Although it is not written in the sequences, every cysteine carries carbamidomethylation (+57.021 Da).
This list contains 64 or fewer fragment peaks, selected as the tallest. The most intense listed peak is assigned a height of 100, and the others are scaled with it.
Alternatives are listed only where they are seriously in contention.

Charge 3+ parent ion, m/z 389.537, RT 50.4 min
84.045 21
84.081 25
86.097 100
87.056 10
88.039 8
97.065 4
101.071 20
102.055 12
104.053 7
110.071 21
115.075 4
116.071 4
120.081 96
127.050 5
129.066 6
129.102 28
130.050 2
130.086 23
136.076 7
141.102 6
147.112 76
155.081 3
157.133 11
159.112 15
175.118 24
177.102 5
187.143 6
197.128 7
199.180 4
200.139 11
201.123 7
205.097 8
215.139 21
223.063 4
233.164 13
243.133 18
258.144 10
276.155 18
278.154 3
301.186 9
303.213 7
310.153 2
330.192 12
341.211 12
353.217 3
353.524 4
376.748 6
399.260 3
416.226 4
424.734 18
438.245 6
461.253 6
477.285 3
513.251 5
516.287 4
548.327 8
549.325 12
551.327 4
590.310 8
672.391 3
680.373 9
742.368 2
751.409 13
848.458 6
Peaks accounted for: {"y1": 147.112, "y3": 301.186, "y4": 438.245, "y5": 551.327, "y6": 680.373, "y7": 751.409, "y8": 848.458, "y8++": 424.734, "b2": 205.097, "y1-H2O": 129.102, "y1-NH3": 130.086, "a2": 177.102, "internal-GP": 155.081, "internal-EL-CO": 215.139, "internal-EL": 243.133, "Imm-E-H2O": 84.045, "Imm-K-NH3": 84.081, "Imm-L/I": 86.097, "Imm-N": 87.056, "Imm-E": 102.055, "Imm-H": 110.071, "Imm-F": 120.081}
What it could be:
1. FGNPAELHGPK, probability 0.99
Elemental formula: C53H79N15O15; Share of listed intensity explained: 63%; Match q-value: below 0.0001; Protein match: RalBP1-associated Eps domain-containing protein 2 (Reps2, Q80XA6); Order not shown by the fragments: F1-G2, G9-P10

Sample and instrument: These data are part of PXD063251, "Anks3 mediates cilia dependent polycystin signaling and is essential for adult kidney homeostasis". The sample derives from Mus musculus. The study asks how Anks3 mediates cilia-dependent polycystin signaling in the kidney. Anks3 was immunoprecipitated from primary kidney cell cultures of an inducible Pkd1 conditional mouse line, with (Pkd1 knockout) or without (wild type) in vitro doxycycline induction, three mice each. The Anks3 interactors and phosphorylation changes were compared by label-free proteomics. Conditions of this sample: strain: Pkd1 flox/flox; Pax8rtTA; TetOCre; material: primary kidney cell culture; extract: anti-Anks3 immunoprecipitate, 75 kDa gel band. enzyme=trypsin. Instrument | Q Exactive Plus.